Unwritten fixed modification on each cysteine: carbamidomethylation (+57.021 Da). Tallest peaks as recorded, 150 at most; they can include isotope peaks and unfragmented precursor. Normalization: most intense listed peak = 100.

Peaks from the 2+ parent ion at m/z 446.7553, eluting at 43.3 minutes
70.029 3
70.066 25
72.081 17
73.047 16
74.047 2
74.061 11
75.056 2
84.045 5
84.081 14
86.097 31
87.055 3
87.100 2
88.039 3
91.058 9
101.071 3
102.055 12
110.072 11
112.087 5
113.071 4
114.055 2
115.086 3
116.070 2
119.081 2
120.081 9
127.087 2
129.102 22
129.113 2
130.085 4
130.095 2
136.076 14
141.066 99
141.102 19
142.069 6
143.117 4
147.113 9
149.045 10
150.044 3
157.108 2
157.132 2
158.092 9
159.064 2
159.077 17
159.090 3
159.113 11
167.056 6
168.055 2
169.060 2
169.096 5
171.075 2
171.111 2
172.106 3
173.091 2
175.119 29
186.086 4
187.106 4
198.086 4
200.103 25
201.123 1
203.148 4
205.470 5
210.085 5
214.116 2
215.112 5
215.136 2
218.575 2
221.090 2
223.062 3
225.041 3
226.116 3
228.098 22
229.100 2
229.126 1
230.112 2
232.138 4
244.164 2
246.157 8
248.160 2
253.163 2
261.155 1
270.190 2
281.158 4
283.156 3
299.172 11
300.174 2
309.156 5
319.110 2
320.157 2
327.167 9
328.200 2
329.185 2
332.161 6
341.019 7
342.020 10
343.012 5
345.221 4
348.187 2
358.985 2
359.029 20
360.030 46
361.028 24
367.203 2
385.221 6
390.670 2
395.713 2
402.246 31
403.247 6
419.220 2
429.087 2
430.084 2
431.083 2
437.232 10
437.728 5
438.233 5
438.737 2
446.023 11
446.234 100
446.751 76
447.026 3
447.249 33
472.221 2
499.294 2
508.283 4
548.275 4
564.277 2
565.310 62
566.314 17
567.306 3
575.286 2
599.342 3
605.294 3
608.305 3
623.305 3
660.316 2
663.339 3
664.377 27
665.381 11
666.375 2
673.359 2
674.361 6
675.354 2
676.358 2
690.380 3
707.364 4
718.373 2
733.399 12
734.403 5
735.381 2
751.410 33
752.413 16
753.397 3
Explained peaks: y1 +R = 175.12; y3 +GI = 345.22; y4 +Y = 508.28; y5 +D = 623.31; b2 +LR = 270.19; b3 +D = 385.22; b4 +Y = 548.28; b5 +G = 605.29; b6 +I = 718.37; y1-18 = 157.11; y1-17 = 158.09; y3-17 = 328.20; b2-17 = 253.16; b3-18 = 367.20; p^2+ = 446.75; immonium L/I = 86.10; immonium D = 88.04; immonium R-17 = 112.09; immonium R = 129.11; immonium Y = 136.08; immonium L/I isotope = 87.10; p^2+ isotope = 447.25
Possible peptides:
1. LRDYGIR, probable
Theoretical neutral mass: 891.4926 Da
Matched intensity: 18%
Observed mass: 891.496 Da
Residues the ladder does not order: L1-R2

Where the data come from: In terms of species, the sample is from Homo sapiens. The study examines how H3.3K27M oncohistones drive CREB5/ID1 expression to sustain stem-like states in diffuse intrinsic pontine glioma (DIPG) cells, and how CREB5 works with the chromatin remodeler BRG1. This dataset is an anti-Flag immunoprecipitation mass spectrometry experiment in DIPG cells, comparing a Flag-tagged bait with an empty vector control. Digestion protease: trypsin. Peptides were fragmented with HCD and the spectra were recorded on Q Exactive HF.